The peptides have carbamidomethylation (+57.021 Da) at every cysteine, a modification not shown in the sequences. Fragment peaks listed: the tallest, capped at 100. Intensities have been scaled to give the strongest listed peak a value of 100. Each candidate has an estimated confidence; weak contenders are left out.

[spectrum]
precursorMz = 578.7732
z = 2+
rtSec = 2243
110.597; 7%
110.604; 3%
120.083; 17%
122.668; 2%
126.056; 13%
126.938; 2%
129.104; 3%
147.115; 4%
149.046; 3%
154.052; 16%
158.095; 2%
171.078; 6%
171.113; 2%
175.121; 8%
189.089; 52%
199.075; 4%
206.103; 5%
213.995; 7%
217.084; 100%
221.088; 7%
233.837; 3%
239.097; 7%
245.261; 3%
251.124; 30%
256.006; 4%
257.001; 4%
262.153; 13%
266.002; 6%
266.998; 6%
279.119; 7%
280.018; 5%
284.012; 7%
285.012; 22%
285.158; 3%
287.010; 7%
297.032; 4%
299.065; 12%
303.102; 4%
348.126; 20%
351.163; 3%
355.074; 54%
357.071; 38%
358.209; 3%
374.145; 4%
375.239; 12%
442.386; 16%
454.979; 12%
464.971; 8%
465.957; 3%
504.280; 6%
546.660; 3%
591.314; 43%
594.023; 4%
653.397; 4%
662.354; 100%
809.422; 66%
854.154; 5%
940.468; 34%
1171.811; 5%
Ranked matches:
* SEMFASELSR (0.99)
Monoisotopic mass: 1155.5230 Da | Error: +7.6 ppm | Stretches of unproven order: S1-E2
Ions assigned: 120.08: Imm-F, 158.10: y1-NH3+, 175.12: y1+, 189.09: a2+, 199.08: b2-H2O+, 217.08: b2+, 251.12: internal-MF-CO, 262.15: y2+, 279.12: internal-MF, 348.13: b3+, 358.21: y3-NH3+, 375.24: y3+, 504.28: y4+, 591.31: y5+, 662.35: y6+, 809.42: y7+, 940.47: y8+

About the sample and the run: The sample material stems from Homo sapiens. The data were collected using HCD fragmentation.